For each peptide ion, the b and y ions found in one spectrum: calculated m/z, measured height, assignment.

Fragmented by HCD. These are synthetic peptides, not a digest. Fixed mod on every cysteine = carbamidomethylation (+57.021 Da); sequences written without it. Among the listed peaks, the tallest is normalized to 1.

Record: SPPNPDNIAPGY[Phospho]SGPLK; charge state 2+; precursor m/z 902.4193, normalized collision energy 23
147.11(0.060)(y1)  185.09(0.240)(b2)  282.14(0.030)(b3)  357.25(0.020)(y3)  396.19(0.470)(b4)  414.27(0.060)(y4)  501.30(0.070)(y5)  608.27(0.110)(b6)  704.83(0.200)(y13++)  722.31(0.070)(b7)
801.35(0.070)(y7)  810.38(0.910)(y15++)  835.39(0.320)(b8)  858.90(0.660)(y16++)  898.41(1.000)(y8)  906.43(0.500)(b9)  969.44(0.650)(y9)  1082.53(0.090)(y10)  1196.57(0.130)(y11)  1311.60(0.030)(y12)
1408.65(0.570)(y13)  1447.59(0.020)(b14)  1522.69(0.020)(y14)  1619.75(0.240)(y15)

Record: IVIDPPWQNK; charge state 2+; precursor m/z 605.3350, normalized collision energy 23
213.16(0.620)(b2)  261.16(0.020)(y2)  326.24(0.090)(b3)  385.20(0.340)(y6++)  389.21(0.020)(y3)  441.27(0.230)(b4)  442.72(0.030)(y7++)  499.26(0.130)(y8++)  548.79(0.030)(y9++)  672.35(0.060)(y5)
769.40(1.000)(y6)  821.46(0.020)(b7)  884.43(0.350)(y7)  949.51(0.020)(b8)  997.51(0.600)(y8)  1096.58(0.040)(y9)

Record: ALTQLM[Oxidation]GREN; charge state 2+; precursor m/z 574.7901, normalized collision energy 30
133.06(0.060)(y1)  185.13(0.580)(b2)  262.10(0.030)(y2)  286.18(0.210)(b3)  311.63(0.030)(y5++)  368.18(0.080)(y6++)  414.23(0.090)(b4)  418.20(0.030)(y3)  432.21(0.100)(y7++)  475.23(0.580)(y4)
482.73(0.460)(y8++)  527.32(0.070)(b5)  539.27(0.040)(y9++)  622.26(0.780)(y5)  674.35(0.030)(b6)  735.35(1.000)(y6)  863.40(0.440)(y7)  887.48(0.060)(b8)  964.45(0.540)(y8)

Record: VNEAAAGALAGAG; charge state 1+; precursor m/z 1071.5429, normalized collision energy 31
147.08(0.030)(y2)  214.12(0.180)(b2)  275.14(0.130)(y4)  343.16(0.280)(b3)  388.22(0.080)(y5)  414.20(0.300)(b4)  485.24(0.340)(b5)  516.28(0.060)(y7)  556.27(0.290)(b6)  587.31(0.100)(y8)
613.29(0.430)(b7)  658.35(0.070)(y9)  684.33(1.000)(b8)  797.42(0.460)(b9)  868.45(0.200)(b10)  925.47(0.170)(b11)  996.51(0.050)(b12)

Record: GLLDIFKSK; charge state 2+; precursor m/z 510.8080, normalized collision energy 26
147.11(0.040)(y1)  171.11(0.350)(b2)  234.14(0.110)(y2)  284.20(0.140)(b3)  311.70(0.020)(y5++)  362.24(0.090)(y3)  369.21(0.030)(y6++)  399.22(0.190)(b4)  425.76(0.750)(y7++)  482.30(0.100)(y8++)
509.31(0.340)(y4)  512.31(0.080)(b5)  622.39(0.330)(y5)  659.38(0.020)(b6)  737.42(1.000)(y6)  787.47(0.010)(b7)  850.50(0.790)(y7)  874.50(0.040)(b8)

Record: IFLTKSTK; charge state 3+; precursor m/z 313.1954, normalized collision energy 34
147.11(0.610)(y1)  248.16(0.330)(y2)  261.16(0.180)(b2)  282.67(0.040)(y5++)  335.19(1.000)(y3)  339.21(0.060)(y6++)  463.29(0.340)(y4)  564.34(0.960)(y5)  677.42(0.300)(y6)

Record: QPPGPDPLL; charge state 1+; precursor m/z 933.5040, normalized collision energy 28
226.12(0.020)(b2)  245.19(0.020)(y2)  323.17(0.020)(b3)  342.24(0.360)(y3)  457.27(0.010)(y4)  554.32(0.160)(y5)  592.27(0.040)(b6)  611.34(0.040)(y6)  708.39(1.000)(y7)  802.41(0.050)(b8)
805.45(0.230)(y8)

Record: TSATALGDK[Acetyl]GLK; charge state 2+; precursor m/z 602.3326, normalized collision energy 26
147.11(0.060)(y1)  189.09(0.200)(b2)  260.12(0.110)(b3)  260.20(0.020)(y2)  317.22(0.060)(y3)  361.17(0.130)(b4)  386.73(0.030)(y7++)  422.25(0.030)(y8++)  432.21(0.120)(b5)  472.77(0.060)(y9++)
487.32(0.130)(y4)  508.29(0.060)(y10++)  545.29(0.090)(b6)  551.81(0.020)(y11++)  602.35(0.330)(y5)  659.37(1.000)(y6)  772.46(0.750)(y7)  843.49(0.560)(y8)  944.54(0.460)(y9)  1015.58(0.300)(y10)
1102.61(0.030)(y11)

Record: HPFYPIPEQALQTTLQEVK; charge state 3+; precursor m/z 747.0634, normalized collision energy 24
147.11(0.160)(y1)  235.12(0.190)(b2)  246.18(0.090)(y2)  321.66(0.080)(b5++)  375.22(0.110)(y3)  378.20(0.020)(b6++)  382.19(0.020)(b3)  426.72(0.040)(b7++)  473.76(0.070)(y8++)  491.25(0.040)(b8++)
503.28(0.150)(y4)  530.31(0.080)(y9++)  545.25(0.130)(b4)  555.27(0.270)(b9++)  565.82(0.020)(y10++)  590.79(0.750)(b10++)  616.37(0.160)(y5)  629.85(0.040)(y11++)  642.30(0.010)(b5)  647.33(0.160)(b11++)
711.36(0.060)(b12++)  717.41(0.250)(y6)  742.90(0.470)(y13++)  755.39(1.000)(b6)  761.89(0.090)(b13++)  812.41(0.020)(b14++)  818.46(0.590)(y7)  847.97(0.010)(y15++)  929.50(0.150)(y16++)  932.98(0.010)(b16++)
946.52(0.620)(y8)  981.48(0.130)(b8)  997.50(0.050)(b17++)  1047.04(0.010)(b18++)  1059.60(0.260)(y9)  1109.54(0.100)(b9)  1130.64(0.160)(y10)  1180.58(0.250)(b10)  1258.70(0.050)(y11)  1293.66(0.100)(b11)
1387.74(0.020)(y12)  1421.72(0.010)(b12)  1484.80(0.050)(y13)